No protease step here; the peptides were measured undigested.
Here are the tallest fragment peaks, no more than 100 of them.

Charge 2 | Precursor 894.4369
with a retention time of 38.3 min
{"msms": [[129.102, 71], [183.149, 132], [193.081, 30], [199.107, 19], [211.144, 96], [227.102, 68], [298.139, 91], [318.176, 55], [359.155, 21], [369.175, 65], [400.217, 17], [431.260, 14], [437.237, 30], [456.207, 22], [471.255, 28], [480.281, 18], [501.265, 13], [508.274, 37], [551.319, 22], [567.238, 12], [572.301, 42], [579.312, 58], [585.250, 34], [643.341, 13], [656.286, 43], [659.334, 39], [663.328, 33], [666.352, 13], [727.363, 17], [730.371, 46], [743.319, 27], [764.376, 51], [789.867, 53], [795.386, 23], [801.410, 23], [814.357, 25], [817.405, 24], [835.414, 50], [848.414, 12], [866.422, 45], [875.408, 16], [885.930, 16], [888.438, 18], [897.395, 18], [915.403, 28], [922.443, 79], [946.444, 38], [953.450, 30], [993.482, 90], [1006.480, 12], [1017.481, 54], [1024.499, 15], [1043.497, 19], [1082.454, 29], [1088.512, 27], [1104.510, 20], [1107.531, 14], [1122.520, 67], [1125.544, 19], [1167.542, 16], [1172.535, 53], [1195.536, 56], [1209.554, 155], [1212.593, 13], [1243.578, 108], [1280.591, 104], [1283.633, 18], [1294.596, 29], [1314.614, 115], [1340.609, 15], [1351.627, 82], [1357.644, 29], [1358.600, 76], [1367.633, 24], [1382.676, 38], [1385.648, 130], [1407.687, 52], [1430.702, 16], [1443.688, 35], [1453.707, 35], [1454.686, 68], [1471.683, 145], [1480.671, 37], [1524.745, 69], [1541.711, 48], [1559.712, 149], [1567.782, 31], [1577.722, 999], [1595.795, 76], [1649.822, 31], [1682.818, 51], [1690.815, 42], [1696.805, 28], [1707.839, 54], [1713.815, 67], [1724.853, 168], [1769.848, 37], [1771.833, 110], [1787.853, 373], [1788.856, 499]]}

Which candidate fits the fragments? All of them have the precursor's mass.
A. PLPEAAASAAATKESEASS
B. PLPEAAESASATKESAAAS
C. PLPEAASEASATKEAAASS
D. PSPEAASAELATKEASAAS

Answer: C
Per candidate, the matched b and y ions number 14 for A, 22 for B, 28 for C and 11 for D.

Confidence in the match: 0.99
Fragment matches: {"a2": 183.149, "y2": 193.081, "PE-CO internal": 199.107, "b2": 211.144, "PE internal": 227.102, "PEA internal": 298.139, "EAAS internal": 359.155, "PEAA internal": 369.175, "KEAA internal": 400.217, "b4": 437.237, "PEAAS internal": 456.207, "a5": 480.281, "b5": 508.274, "a6": 551.319, "b6": 579.312, "PEAASE internal": 585.250, "y7": 663.328, "b15++": 727.363, "y8": 764.376, "b8": 795.386, "y9-H2O": 817.405, "y9": 835.414, "b9-H2O": 848.414, "b9": 866.422, "y10": 922.443, "b10": 953.450, "y11": 993.482, "b11-H2O": 1006.480, "b11": 1024.499, "y12-H2O": 1104.510, "b12-H2O": 1107.531, "y12": 1122.520, "b12": 1125.544, "y13": 1209.554, "y14": 1280.591, "y15": 1351.627, "b14": 1382.676, "b15": 1453.707, "y16": 1480.671, "b16": 1524.745, "y17-H2O": 1559.712, "a17": 1567.782, "y17": 1577.722, "b17": 1595.795, "b18": 1682.818, "y18": 1690.815, "prec": 1787.853, "prec 13C": 1788.856}